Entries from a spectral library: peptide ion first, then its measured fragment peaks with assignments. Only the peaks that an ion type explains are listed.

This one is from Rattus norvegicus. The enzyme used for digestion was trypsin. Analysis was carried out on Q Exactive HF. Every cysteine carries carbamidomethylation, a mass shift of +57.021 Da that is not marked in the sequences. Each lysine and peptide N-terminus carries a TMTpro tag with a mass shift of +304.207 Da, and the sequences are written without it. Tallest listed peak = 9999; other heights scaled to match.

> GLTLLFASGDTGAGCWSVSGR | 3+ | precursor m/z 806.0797
949.6049=554 = b6,
908.4049=690 = y8,
802.5362=3445 = b5,
774.5410=486 = a5,
691.3522=1277 = y6,
689.4522=9999 = b4,
671.4412=1595 = b4-H2O,
661.4578=615 = a4,
576.3679=3607 = b3,
558.3575=1279 = b3-H2O,
548.3750=393 = a3,
505.2729=1276 = y5,
475.3215=646 = b2,
418.2403=587 = y4,
319.1729=1571 = y3,
305.2146=906 = intact tag,
274.1023=414 = internal-GDT,
232.1405=504 = y2,
175.1189=680 = y1,
159.0916=1036 = imm. W,
159.0765=426 = internal-AS,
120.0808=6720 = imm. F
Reliability: 99%

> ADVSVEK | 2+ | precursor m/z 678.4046
1355.8024=9999 = p,
980.5577=768 = y6,
905.4894=1637 = b6,
877.4946=182 = a6,
865.5310=1181 = y5,
776.4466=1166 = b5,
766.4626=1677 = y4,
758.4362=528 = b5-H2O,
748.4515=396 = y4-H2O,
669.3998=244 = p-H2O^2+,
659.3682=244 = b4-H2O,
590.3467=1396 = b3,
580.3621=1367 = y2,
562.3516=431 = a3,
491.2781=2824 = b2,
451.3196=1535 = y1,
376.2512=1280 = b1,
348.2565=396 = a1,
305.2143=886 = intact tag
Reliability: 99%

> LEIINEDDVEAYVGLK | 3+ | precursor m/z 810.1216
1545.7964=516 = b11,
1474.7596=815 = b10,
1457.7400=213 = b10-NH3,
1345.7175=1178 = b9,
1317.7238=215 = a9,
1246.6486=6547 = b8,
1229.6241=1145 = b8-NH3,
1131.6212=1463 = b7,
1114.5967=220 = b7-NH3,
1083.6384=416 = y7,
1016.5941=2580 = b6,
954.5936=724 = y6,
887.5512=3139 = b5,
883.5566=1423 = y5,
773.5087=9999 = b4,
755.4993=296 = b4-H2O,
745.5147=230 = a4,
720.4937=3176 = y4,
660.4249=6391 = b3,
642.4141=225 = b3-H2O,
632.4299=384 = a3,
621.4252=8153 = y3,
564.4036=1837 = y2,
547.3407=2013 = b2,
474.1464=2280 = internal-NEDD,
459.1719=220 = internal-EDDV,
451.3196=4516 = y1,
418.2982=774 = b1,
360.1037=594 = internal-EDD,
359.1194=387 = internal-NED,
357.1766=186 = internal-INE,
344.1451=232 = internal-DVE,
342.0929=412 = internal-EDD-H2O,
305.2142=548 = intact tag,
244.0926=862 = internal-NE,
235.1076=234 = internal-AY,
229.1181=649 = internal-VE,
228.1340=308 = internal-IN,
226.0821=200 = internal-NE-H2O,
215.1024=198 = internal-DV,
207.1126=259 = internal-AY-CO,
201.0868=209 = internal-EA,
187.1075=323 = internal-DV-CO,
136.0756=1844 = imm. Y
Reliability: 99%

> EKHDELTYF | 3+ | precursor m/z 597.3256
1461.8180=448 = b7,
1443.8076=3325 = b7-H2O,
1360.7703=1893 = b6,
1342.7610=151 = b6-H2O,
1332.7760=1280 = a6,
1247.6863=9999 = b5,
1229.6754=355 = b5-H2O,
1219.6914=3108 = a5,
1118.6438=8393 = b4,
1100.6335=190 = b4-H2O,
1090.6490=132 = a4,
1003.6170=2583 = b3,
975.6223=1097 = a3,
866.5580=2369 = b2,
838.5640=294 = a2,
814.4368=197 = internal-KHDE,
434.2565=467 = b1,
329.1492=657 = y2,
305.2141=207 = intact tag,
265.1182=230 = internal-TY,
253.0929=235 = internal-HD,
245.0768=254 = internal-DE,
237.1232=1151 = internal-TY-CO,
166.0861=687 = y1,
136.0756=4370 = imm. Y,
120.0807=1005 = imm. F,
110.0712=952 = imm. H
Reliability: 99%

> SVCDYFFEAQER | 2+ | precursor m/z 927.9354
1854.8624=9999 = p,
1463.6256=913 = y11,
1423.6501=200 = b9,
1364.5577=1043 = y10,
1352.6169=513 = b8,
1223.5721=463 = b7,
1204.5267=619 = y9,
1186.5115=169 = y9-H2O,
1089.4998=5670 = y8,
1076.5042=1394 = b6,
1072.4785=125 = y8-NH3,
1048.5070=227 = a6,
779.3676=512 = y6,
766.3718=2267 = b4,
762.3413=106 = y6-NH3,
651.3455=282 = b3,
632.2990=325 = y5,
503.2572=1961 = y4,
491.3149=438 = b2,
486.2299=165 = y4-NH3,
463.3200=227 = a2,
439.1273=193 = internal-CDY,
432.2194=221 = y3,
415.1933=137 = y3-NH3,
392.2464=1182 = b1,
375.1327=110 = internal-VCD,
364.2520=180 = a1,
305.2141=363 = intact tag,
304.1615=111 = y2,
287.1351=202 = y2-NH3,
175.1188=1419 = y1,
158.0923=297 = y1-NH3,
136.0757=345 = imm. Y,
120.0807=914 = imm. F,
112.0868=165 = imm. R-NH3
Reliability: 99%